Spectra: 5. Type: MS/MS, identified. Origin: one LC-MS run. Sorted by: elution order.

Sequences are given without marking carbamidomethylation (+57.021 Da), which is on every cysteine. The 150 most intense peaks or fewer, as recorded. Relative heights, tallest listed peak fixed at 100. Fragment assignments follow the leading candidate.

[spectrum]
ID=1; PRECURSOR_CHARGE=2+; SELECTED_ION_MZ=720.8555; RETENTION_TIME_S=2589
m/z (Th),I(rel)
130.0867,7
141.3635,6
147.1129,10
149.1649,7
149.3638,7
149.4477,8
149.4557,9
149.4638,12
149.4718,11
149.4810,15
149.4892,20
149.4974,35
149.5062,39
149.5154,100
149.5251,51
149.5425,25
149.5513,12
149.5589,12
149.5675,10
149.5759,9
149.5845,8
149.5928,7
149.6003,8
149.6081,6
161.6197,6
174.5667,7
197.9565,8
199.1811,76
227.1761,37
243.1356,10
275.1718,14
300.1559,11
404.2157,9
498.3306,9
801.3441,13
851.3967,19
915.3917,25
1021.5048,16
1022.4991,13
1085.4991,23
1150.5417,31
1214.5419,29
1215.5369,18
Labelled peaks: 147.11 (y1), 275.17 (y2), 404.22 (y3), 801.34 (y6), 915.39 (y7), 1085.50 (y9), 1214.54 (y10), 227.18 (b2), 130.09 (y1-NH3), 851.40 (y7-CH4SO), 1021.50 (y9-CH4SO), 1150.54 (y10-CH4SO), 199.18 (a2), 300.16 (IEG internal), 1022.50 (y9-CH4SO+i), 1215.54 (y10+i)
Sequence: IIEGINM(ox)SYEQK
Chance of being right: 99%
Next best: none
PTMs: oxidation on M7
Share of listed intensity explained: 43%
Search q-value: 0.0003
Source protein: Uncharacterized protein (PBANKA_1120100, A0A509AKU7)
Species: Plasmodium berghei

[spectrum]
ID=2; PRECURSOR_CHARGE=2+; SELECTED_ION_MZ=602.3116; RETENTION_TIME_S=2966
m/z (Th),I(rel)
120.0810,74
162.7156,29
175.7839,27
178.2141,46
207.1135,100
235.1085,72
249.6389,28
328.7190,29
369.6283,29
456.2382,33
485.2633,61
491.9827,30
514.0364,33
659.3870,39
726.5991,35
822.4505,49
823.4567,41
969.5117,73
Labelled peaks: 659.39 (y5), 822.45 (y6), 969.51 (y7), 485.26 (y7(2+)), 235.11 (b2), 207.11 (a2), 120.08 (imm(F)), 823.46 (y6+i)
Sequence: SFFYELNRK
Chance of being right: 90%
Next best: none
PTMs: none
Share of listed intensity explained: 62%
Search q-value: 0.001
Source protein: Condensin complex subunit 1, putative (PBANKA_1038900, A0A509AKA7)
Species: Plasmodium berghei

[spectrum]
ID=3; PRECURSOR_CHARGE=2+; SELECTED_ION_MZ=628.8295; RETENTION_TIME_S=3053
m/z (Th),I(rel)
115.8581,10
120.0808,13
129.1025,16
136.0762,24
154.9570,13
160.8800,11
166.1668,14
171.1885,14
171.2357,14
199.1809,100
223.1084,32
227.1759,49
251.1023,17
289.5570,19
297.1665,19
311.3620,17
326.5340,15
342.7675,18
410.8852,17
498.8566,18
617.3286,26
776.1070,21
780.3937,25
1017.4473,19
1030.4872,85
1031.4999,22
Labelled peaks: 617.33 (y5), 780.39 (y6), 1030.49 (y8), 227.18 (b2), 129.10 (y1-H2O), 199.18 (a2), 223.11 (SY-CO internal), 251.10 (SY internal), 136.08 (imm(Y))
Sequence: LLSYYIENNK
Chance of being right: 90%
Next best: none
PTMs: none
Share of listed intensity explained: 58%
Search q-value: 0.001
Source protein: ubiquitinyl hydrolase 1 (PBANKA_1033800, A0A509ARJ5)
Species: Plasmodium berghei

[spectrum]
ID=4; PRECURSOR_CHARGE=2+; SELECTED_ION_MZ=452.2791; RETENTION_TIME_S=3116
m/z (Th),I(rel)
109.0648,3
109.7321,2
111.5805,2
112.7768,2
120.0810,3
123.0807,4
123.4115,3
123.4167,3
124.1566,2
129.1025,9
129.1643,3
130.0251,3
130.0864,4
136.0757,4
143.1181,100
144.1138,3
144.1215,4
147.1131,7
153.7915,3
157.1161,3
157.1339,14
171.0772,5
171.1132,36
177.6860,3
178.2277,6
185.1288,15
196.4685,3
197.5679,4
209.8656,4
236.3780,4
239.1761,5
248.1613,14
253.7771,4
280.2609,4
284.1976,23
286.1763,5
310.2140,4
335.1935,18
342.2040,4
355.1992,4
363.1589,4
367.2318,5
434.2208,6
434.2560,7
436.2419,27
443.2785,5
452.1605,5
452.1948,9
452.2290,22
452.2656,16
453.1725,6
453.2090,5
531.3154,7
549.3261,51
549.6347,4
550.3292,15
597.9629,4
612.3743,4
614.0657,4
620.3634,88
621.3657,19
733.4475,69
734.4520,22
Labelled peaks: 147.11 (y1), 248.16 (y2), 335.19 (y3), 436.24 (y4), 549.33 (y5), 620.36 (y6), 733.45 (y7), 367.23 (y7(2+)), 171.11 (b2), 284.20 (b3), 129.10 (y1-H2O), 130.09 (y1-NH3), 531.32 (y5-H2O), 143.12 (a2), 443.28 (prec-H2O(2+)), 157.13 (LA-CO internal), 185.13 (LA internal), 286.18 (ALT internal), 144.12 (a2+i), 550.33 (y5+i), 621.37 (y6+i), 734.45 (y7+i)
Sequence: GLLALTSTK
Chance of being right: 99%
Next best: none
PTMs: none
Share of listed intensity explained: 74%
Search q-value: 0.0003
Source protein: Dynein heavy chain, putative (PBANKA_0507300, A0A509AIQ6)
Species: Plasmodium berghei

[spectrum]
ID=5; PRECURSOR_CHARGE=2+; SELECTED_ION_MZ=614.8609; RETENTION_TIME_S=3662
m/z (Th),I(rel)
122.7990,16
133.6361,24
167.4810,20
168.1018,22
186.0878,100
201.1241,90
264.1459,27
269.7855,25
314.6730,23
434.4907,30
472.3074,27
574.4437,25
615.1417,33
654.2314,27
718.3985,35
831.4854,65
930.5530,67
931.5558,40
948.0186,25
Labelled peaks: 718.40 (y6), 831.49 (y7), 930.55 (y8), 186.09 (b2), 201.12 (IS internal), 931.56 (y8+i)
Sequence: ANIVLISEEIK
Chance of being right: 90%
Next best: none
PTMs: none
Share of listed intensity explained: 55%
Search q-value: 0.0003
Source protein: ATP-dependent 6-phosphofructokinase, putative (PBANKA_0919900, A0A509AK36)
Species: Plasmodium berghei

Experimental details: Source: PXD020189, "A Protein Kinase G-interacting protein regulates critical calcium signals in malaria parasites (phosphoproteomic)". The sample material stems from Plasmodium berghei ANKA. Proteins separated by SDS-PAGE, 180-220 kDa band excised, in-gel trypsin digestion, TiO2 then Fe-NTA phosphopeptide enrichment; nanoLC C18 90 min gradient, Orbitrap Fusion Lumos DDA with HCD. Sample details: strain: ANKA. Digestion protease: trypsin. The instrument in this experiment was Orbitrap Fusion Lumos.